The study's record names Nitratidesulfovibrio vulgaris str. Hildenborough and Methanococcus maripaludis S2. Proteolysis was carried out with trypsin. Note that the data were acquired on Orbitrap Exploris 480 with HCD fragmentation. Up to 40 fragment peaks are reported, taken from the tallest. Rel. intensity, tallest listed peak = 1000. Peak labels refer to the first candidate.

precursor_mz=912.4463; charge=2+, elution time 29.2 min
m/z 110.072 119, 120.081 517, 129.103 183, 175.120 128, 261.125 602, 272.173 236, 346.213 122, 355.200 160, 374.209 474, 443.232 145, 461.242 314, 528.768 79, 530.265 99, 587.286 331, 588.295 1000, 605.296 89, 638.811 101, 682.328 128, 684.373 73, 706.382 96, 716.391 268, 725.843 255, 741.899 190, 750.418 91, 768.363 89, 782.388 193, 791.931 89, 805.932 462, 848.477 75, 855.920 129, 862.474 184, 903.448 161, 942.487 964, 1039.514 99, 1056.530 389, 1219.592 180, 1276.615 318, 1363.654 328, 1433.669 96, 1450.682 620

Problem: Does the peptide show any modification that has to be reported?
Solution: Yes. Reportable: acetylation on the N-terminus.

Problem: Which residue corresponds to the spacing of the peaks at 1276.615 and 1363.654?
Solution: A gap of 87.039 fits serine (S), residue mass 87.032.

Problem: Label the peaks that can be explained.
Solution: 120.08 (Imm-F); 175.12 (y1); 261.13 (b2); 346.21 (a3); 355.20 (internal PEK); 374.21 (b3); 443.23 (b4-H2O); 461.24 (b4); 528.77 (y9^2); 530.27 (b5-H2O); 587.29 (b6-H2O); 588.30 (y5); 605.30 (b6); 638.81 (y11^2); 682.33 (y12^2); 716.39 (y6); 725.84 (y13^2); 768.36 (b7); 782.39 (y14^2); 855.92 (y15^2); 903.45 (parent-H2O^2); 942.49 (y8); 1056.53 (y9); 1219.59 (y10); 1276.62 (y11); 1363.65 (y12); 1450.68 (y13)

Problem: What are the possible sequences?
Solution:
* (ac)-AFISSGYNPEKPMANR (prob. 99%)

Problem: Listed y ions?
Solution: y1, y5, y6, y8, y9, y10, y11, y12, y13, y14 and y15.

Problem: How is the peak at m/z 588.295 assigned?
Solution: You are looking at y5 at m/z 588.295, which corresponds to the last 5 residues (PMANR), charge 1+.